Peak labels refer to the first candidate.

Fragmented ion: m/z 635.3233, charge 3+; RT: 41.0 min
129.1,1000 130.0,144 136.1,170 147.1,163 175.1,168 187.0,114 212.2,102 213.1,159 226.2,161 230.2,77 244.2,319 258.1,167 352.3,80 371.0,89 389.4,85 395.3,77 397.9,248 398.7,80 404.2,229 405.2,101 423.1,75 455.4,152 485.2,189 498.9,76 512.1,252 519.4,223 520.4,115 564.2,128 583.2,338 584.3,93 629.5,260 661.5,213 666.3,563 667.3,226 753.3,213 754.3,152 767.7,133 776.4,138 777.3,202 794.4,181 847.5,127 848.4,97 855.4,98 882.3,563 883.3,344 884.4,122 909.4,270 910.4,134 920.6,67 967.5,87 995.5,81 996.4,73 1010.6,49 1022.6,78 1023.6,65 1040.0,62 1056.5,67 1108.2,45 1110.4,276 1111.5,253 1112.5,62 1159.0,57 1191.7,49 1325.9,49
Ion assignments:
mz,ion
175.1,y_1 +R
404.2,y_3 +KT
519.4,y_4 +D
666.3,y_5 +F
794.4,y_6 +K
909.4,y_7 +D
455.4,y_7++
1022.6,y_8 +I
661.5,y_11++ +LGE
767.7,y_13++ +PD
564.2,y_14+++ +R
371.0,b_3 +(ac)-GDR
583.2,b_5 +PD
753.3,b_7 +LG
882.3,b_8 +E
995.5,b_9 +I
1110.4,b_10 +D
258.1,y_2-H2O
776.4,y_6-H2O
777.3,y_6-NH3
187.0,a_2
512.1,y_8++ or y_13+++
629.5,parent-H2O+++
584.3,b_5 isotope
667.3,y_5 isotope
883.3,b_8 isotope
910.4,y_7 isotope
Suggested sequence: (ac)-GDRPDLGEIDKFDKTR
Reliability: almost certain
PTMs: acetylation on the N-terminus; Elemental formula: C81H130N24O29; Matched intensity: 54%; Measured neutral mass: 1902.948 Da

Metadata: The sample derives from Xenopus laevis. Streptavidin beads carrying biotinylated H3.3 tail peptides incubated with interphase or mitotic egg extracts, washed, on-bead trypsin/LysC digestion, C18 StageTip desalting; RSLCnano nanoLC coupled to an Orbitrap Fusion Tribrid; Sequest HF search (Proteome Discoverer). The sample: material: egg extract; extract: biotinylated H3.3 N-terminal tail peptide pull-down, streptavidin beads. Digestion was done with trypsin. Precursor fragmentation: HCD. Expect fragment mass errors of up to 0.5 m/z.